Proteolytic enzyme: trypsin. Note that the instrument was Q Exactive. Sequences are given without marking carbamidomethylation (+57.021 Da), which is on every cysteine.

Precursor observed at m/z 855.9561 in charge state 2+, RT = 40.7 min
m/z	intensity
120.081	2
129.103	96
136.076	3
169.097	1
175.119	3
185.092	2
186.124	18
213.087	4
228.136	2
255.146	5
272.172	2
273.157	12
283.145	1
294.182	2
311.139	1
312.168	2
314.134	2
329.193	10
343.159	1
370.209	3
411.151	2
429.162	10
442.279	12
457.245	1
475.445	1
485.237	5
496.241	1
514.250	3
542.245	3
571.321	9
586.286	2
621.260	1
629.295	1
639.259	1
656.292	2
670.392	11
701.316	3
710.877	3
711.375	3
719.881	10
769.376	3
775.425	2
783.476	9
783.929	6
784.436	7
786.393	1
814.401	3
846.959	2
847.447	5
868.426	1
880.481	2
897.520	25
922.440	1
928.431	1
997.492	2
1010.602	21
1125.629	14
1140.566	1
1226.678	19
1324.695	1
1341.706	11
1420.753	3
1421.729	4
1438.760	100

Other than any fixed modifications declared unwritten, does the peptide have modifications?
No, there is none to report.

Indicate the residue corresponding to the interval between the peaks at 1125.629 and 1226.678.
Delta = 101.049; match: threonine (T) (residue mass 101.048).

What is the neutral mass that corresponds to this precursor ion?
1709.898 Da, the result of (m/z minus 1.00728) times 2.

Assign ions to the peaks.
175.119 y1 | 272.172 y2 | 329.193 y3 | 442.279 y4 | 571.321 y5 | 670.392 y6 | 783.476 y7 | 897.520 y8 | 1010.602 y9 | 1125.629 y10 | 1226.678 y11 | 1341.706 y12 | 1438.760 y13 | 719.881 y13++ | 783.929 y14++ | 273.157 b3 | 370.209 b4 | 485.237 b5 | 586.286 b6 | 701.316 b7 | 814.401 b8 | 928.431 b9 | 312.168 y3-NH3 | 1420.753 y13-H2O | 710.877 y13-H2O++ | 255.146 b3-H2O | 1421.729 b14-H2O | 711.375 b14-H2O++ | 457.245 a5 | 846.959 p-H2O++ | 847.447 p-NH3++ | 185.092 internal-PD-CO | 186.124 internal-GK | 213.087 internal-PD | 228.136 internal-IN | 314.134 internal-PDT | 429.162 internal-PDTD | 542.245 internal-PDTDI | 656.292 internal-PDTDIN | 784.436 y14++ isotope

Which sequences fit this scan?
  SGKPDTDINLVEIGPR, very strong, 99%

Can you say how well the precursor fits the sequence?
Theoretical m/z 855.9547; mass error +1.7 ppm.

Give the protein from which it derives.
Brix domain-containing protein (FUG_LOCUS72809, A0A4U9EJ94, Gibberella zeae), residues 213 to 228.

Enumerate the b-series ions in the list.
b3, b4, b5, b6, b7, b8 and b9.

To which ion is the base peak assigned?
m/z: 1438.760 | Ion: y13 | Description: the last 13 residues (PDTDINLVEIGPR), charge 1+